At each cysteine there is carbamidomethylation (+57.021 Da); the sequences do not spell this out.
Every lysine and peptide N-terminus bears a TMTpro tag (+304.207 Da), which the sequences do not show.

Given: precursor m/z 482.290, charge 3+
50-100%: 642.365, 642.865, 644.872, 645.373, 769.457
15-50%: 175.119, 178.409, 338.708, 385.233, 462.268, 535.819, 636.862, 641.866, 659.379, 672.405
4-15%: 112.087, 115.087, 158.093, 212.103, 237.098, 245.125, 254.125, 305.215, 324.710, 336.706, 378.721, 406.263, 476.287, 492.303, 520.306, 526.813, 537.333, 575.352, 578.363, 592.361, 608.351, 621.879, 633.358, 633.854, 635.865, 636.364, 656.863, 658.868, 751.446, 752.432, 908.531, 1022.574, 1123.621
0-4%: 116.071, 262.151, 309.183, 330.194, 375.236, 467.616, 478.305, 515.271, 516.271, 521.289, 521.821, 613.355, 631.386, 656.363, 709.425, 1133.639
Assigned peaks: 769.457 is y7, 672.405 is y6, 175.119 is y1, 338.708 is b3++, 659.379 is b3-NH3, 385.233 is y7++, 535.819 is b7++, 462.268 is y4, 1022.574 is y9-NH3, 245.125 is y2-NH3, 406.263 is b1, 575.352 is y5, 476.287 is parent-H2O+++, 520.306 is b2, 158.093 is y1-NH3, 752.432 is y7-NH3, 378.721 is b4-NH3++, 592.361 is b8++, 751.446 is y7-H2O, 112.087 is imm(R-NH3), 336.706 is y6++, 908.531 is y8-NH3, 526.813 is b7-H2O++, 305.215 is tag ion, 492.303 is b6++, 262.151 is y2, 375.236 is y3, 330.194 is b3-NH3++
Candidate: TNRPPLSLSR
Estimated confidence: very strong, 99%
Mods: only the fixed ones; Intensity explained: 46%; Bonds covered: 9 of 9; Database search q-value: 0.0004; Protein match: Large ribosomal subunit protein eL18 (RPL18, Q07020); Location: 56-65; Species: Homo sapiens; Neutral mass: 1443.848 Da; Residues the ladder does not order: none

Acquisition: This sample is of Homo sapiens origin. Peptides were generated by digestion with trypsin. Acquisition details: instrument Orbitrap Fusion Lumos, fragmentation HCD.